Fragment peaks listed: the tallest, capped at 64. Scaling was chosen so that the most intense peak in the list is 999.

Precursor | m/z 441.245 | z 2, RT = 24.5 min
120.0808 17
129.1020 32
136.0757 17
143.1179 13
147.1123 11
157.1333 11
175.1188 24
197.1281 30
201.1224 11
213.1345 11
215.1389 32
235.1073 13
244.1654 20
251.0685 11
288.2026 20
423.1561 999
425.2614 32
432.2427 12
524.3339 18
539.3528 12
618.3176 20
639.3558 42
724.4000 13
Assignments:
ion	m/z
y1	175.1188
a2	215.1389
y2	288.2026
y3	425.2614
parent-H2O^2	432.2427
y4	524.3339
y5	639.3558
What it could be:
- ELDVHLR, probability 0.90
Modified residues: none | Intensity explained: 13% | Bonds covered: 5 of 6 | Source protein: Membrane-associated guanylate kinase, WW and PDZ domain-containing protein 2 (MAGI2, Q86UL8) | Location: 776-782 | Protein's organism: Homo sapiens | Measured neutral mass: 880.475 Da | Order not fixed by the main ion series: E1-L2

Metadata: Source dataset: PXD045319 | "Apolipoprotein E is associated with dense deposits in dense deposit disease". The specimen is from Homo sapiens. The sample: material: laser-microdissected glomeruli (FFPE kidney biopsy). Digestion enzyme: trypsin.